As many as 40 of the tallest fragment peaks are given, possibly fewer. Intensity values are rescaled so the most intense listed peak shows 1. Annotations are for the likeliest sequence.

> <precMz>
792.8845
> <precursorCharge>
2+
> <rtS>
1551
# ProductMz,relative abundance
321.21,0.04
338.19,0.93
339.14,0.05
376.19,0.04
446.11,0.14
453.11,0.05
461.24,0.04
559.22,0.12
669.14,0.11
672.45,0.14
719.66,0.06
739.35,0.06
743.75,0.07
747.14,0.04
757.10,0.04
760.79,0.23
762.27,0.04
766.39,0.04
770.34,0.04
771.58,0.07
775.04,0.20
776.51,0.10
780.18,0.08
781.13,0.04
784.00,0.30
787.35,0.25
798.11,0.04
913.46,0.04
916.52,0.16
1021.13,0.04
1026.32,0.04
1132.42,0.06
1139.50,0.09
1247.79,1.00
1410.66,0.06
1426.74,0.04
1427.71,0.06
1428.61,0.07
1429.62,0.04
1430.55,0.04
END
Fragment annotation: y2 +YR 338.19 | y3 +D 453.11 | y5 +SE 669.14 | y6 +E 798.11 | y7 +D 913.46 | y8 +L 1026.32 | y9 +I 1139.50 | b2 +(+229.16)-SE 446.11 | b3 +I 559.22 | b4 +L 672.45 | b5 +D 787.35 | b6 +E 916.52 | b8 +SE 1132.42 | b9 +D 1247.79 | b10 +Y 1410.66 | y2-NH3 321.21 | y6-H2O 780.18 | prec-H2O++ 784.00 | y6-H2O iso1 781.13
Suggested sequence: (+229.16)-SEILDESEDYR (confidence 99%)
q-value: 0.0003; Protein: Metal transporter CNNM3 (CNNM3, Q8NE01); Residues: 447-457; Organism: Homo sapiens; Order not fixed by the main ion series: S1-E2, S7-E8

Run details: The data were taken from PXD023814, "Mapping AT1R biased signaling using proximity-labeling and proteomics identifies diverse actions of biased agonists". This sample is of Homo sapiens origin. Sample details: material: cells (streptavidin-enriched proximity-labeled proteins); genotype: doxycycline-inducible AT1R-APEX overexpression; extract: biotin-streptavidin enrichment; method: TMT multiplexed labeling, Orbitrap. The sample was digested using trypsin. Acquired with CID fragmentation. Fragment tolerance: 0.5 m/z.